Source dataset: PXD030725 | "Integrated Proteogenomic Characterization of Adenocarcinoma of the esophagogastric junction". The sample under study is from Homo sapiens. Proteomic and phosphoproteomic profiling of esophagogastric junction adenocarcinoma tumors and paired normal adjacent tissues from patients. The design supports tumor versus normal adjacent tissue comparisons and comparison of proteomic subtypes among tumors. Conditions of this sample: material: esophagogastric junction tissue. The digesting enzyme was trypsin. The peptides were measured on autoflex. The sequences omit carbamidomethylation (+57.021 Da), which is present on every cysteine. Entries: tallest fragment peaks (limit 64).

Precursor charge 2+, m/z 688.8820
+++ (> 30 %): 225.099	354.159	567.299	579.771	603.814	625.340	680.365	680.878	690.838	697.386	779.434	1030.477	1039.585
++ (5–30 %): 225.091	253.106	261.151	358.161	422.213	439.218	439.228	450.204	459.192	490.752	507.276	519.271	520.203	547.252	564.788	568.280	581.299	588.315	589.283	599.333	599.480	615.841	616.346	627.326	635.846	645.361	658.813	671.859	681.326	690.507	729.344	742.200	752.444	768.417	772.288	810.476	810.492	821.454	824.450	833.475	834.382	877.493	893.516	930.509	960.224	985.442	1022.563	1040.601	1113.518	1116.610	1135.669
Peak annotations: 261.151 (y2 +NK); 697.386 (y6); 810.476 (y7 +L); 1039.585 (y9 +TQ); 645.361 (y11++ +HI); 225.099 (b2 +SH); 439.228 (b4 +IT); 567.299 (b5 +Q); 680.365 (b6 +L); 779.434 (b7 +V); 1116.610 (b10 +LSH); 615.841 (b11++ +N); 581.299 (y5-NH3); 1022.563 (y9-NH3); 1135.669 (y10-NH3); 616.346 (b11++ iso1)
Peptide call: SHITQLVLSHNK
Certainty: 0.99
Other contenders: n/a
Intensity explained: 34% | Protein match: Ras suppressor protein 1 (RSU1, Q15404) | Location: 40-51 | Order not shown by the fragments: L8-H10